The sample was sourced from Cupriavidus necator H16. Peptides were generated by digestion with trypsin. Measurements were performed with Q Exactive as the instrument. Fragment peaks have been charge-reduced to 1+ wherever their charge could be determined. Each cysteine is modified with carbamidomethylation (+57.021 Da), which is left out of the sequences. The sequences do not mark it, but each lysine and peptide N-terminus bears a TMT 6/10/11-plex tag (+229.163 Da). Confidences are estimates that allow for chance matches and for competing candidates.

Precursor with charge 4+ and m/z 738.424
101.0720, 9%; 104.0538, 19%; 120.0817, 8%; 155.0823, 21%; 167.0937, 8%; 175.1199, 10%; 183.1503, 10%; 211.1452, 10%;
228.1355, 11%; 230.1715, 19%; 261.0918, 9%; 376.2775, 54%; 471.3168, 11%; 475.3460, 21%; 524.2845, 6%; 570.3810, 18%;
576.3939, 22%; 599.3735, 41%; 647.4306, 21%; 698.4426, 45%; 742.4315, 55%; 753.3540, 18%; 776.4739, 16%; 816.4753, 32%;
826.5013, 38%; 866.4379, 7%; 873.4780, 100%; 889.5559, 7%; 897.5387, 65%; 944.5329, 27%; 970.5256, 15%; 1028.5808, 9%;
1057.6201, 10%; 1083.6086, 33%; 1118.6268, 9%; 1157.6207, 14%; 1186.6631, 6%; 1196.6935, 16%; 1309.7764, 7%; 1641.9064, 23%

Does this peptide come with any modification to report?
No, none.

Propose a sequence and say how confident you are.
QIVGDMPLLIPGIGAQGGDIEATVK (0.99)

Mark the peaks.
101.0720 → immonium Q
104.0538 → immonium M
155.0823 → int PG
183.1503 → int PL-CO
211.1452 → int PL
228.1355 → int GIG
230.1715 → intact tag
376.2775 → y1
471.3168 → b2
475.3460 → y2
524.2845 → int PGIGAQ
570.3810 → b3
576.3939 → y3
647.4306 → y4
742.4315 → b5
776.4739 → y5
873.4780 → b6
889.5559 → y6
970.5256 → b7
1083.6086 → b8
1118.6268 → y9
1196.6935 → b9
1309.7764 → b10
1641.9064 → y15

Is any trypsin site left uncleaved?
The peptide contains none.

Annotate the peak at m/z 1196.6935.
What appears at m/z 1196.6935 is b9, namely the first 9 residues (QIVGDMPLL), charge 1+.

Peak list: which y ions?
y1, y2, y3, y4, y5, y6, y9 and y15.